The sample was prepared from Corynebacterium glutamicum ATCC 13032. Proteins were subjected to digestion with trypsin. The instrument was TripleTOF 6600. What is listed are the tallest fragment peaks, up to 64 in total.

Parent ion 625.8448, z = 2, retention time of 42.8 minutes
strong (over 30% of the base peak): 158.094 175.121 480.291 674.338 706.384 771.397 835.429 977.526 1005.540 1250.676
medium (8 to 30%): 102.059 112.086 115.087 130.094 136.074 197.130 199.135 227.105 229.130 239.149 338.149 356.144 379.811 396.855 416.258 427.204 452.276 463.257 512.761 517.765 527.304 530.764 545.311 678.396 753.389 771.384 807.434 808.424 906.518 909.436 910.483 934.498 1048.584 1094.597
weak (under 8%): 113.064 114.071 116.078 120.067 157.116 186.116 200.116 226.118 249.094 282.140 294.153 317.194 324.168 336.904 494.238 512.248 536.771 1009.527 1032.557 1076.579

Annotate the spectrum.
y1 +R at 175.121 | y3 +AA at 317.194 | y4 +V at 416.258 | y5 +E at 545.311 | y6 +E at 674.338 | y7 +P at 771.397 | b4 at 480.291 | b6 +PE at 706.384 | b7 +E at 835.429 | b8 +V at 934.498 | b9 +A at 1005.540 | b10 +A at 1076.579 | y1-NH3 at 158.094 | y2-NH3 at 229.130 | y5-H2O at 527.304 | y7-H2O at 753.389 | y8-NH3 at 910.483 | y9-NH3 at 1009.527 | b4-NH3 at 463.257 | a2 at 197.130 | a6 at 678.396 | a7 at 807.434 | precursor at 1250.676 | internal-PEE at 356.144 | internal-RPEE at 512.248 | R-NH3 immonium at 112.086

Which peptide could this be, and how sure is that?
1. [Gln->pyro-Glu]-QLVRPEEVAAR 99%

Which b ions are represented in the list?
b4, b6, b7, b8, b9 and b10.

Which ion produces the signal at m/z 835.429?
The peak at m/z 835.429 belongs to b7, i.e. the first 7 residues (QLVRPEE), charge 1+.

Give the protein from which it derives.
Small ribosomal subunit protein uS5 (rpsE, Q8NSX5), residues 179 to 189.